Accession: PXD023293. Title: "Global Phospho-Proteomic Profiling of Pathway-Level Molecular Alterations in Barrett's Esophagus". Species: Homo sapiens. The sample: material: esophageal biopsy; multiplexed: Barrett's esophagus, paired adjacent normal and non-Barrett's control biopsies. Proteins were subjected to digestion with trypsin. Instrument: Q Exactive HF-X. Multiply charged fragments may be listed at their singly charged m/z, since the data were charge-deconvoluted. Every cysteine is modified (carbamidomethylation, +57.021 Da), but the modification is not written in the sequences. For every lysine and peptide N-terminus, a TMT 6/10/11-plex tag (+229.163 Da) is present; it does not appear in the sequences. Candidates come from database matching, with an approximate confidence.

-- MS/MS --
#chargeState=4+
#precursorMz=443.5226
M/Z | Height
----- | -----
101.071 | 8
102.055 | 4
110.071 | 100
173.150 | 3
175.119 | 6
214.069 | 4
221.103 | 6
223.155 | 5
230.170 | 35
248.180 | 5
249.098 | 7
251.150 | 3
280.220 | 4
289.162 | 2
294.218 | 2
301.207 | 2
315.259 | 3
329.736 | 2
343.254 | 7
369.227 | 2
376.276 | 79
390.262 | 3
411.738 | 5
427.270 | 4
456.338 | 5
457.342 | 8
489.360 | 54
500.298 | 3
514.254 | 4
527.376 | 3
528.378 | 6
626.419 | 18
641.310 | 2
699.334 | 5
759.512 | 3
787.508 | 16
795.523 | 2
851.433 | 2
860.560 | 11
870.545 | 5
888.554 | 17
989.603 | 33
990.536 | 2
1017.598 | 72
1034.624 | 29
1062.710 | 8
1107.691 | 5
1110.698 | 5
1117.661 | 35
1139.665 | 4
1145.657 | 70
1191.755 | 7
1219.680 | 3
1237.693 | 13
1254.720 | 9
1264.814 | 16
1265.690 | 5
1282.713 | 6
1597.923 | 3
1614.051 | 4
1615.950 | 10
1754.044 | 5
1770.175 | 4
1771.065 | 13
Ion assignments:
y1 +K 376.276
y2 +I 489.360
y3 +H 626.419
b1²⁺ +K 294.218
b2²⁺ +A 329.736
b3 +E 787.508
b4 +T 888.554
b5 +E 1017.598
b6 +Q 1145.657
b7 +H 1282.713
y4-NH3²⁺ 369.227
b4-H2O 870.545
b5-H2O²⁺ 500.298
b7-NH3 1265.690
a3 759.512
a4 860.560
a5 989.603
a6 1117.661
a7 1254.720
parent 1771.065
int(HI-CO) 223.155
int(HI) 251.150
immonium Q 101.071
immonium E 102.055
immonium H 110.071
intact tag 230.170
Possible peptides:
1. KAETEQHIK [confident]
Mods: only the fixed ones
Error: +0.3 ppm
Organism: Homo sapiens
Order not fixed by the main ion series: none